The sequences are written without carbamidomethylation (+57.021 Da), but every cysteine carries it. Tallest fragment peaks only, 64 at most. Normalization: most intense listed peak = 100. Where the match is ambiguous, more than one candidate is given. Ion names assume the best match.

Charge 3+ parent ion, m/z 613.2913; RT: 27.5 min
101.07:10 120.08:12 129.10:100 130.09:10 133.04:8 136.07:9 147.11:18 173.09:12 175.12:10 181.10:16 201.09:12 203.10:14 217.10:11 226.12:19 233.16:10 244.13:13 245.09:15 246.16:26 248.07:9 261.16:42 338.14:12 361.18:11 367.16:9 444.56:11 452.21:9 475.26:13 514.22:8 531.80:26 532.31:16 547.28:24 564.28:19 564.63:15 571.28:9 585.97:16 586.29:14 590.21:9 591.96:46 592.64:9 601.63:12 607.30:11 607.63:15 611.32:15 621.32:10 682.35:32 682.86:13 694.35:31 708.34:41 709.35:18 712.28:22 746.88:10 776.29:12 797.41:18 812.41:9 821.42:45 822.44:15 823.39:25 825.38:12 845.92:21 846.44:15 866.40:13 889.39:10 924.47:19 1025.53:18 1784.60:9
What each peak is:
- y1 +K, 147.11
- y2 +N, 261.16
- y6, 708.34
- y7 +L, 821.42
- y8++ +K, 475.26
- y9++ +L, 531.80
- y12++ +GED, 682.35
- y13++ +E, 746.88
- y15++ +PT, 845.92
- y15+++, 564.28
- b2 +M[+15.9949]P, 245.09
- b7, 776.29
- y1-H2O, 129.10
- y1-NH3, 130.09
- y2-NH3, 244.13
- b2-CH4SO, 181.10
- b7-CH4SO, 712.28
- a2, 217.10
- prec-CH4SO+++, 591.96
- int. PTEGE, 514.22
- Imm-C(cam), 133.04
Top hit: M[+15.9949]PTEGEDLKLSCTVNK, 99%
Modifications: oxidation on M1
Chemical formula: C75H128N20O29S2
Monoisotopic mass: 1836.8598 Da
Explained intensity: 47%
Order taken from the database: G5-D7, S11-V14

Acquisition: The biological source of the sample is Homo sapiens. The digest was prepared with trypsin. Fragment ions were generated by HCD.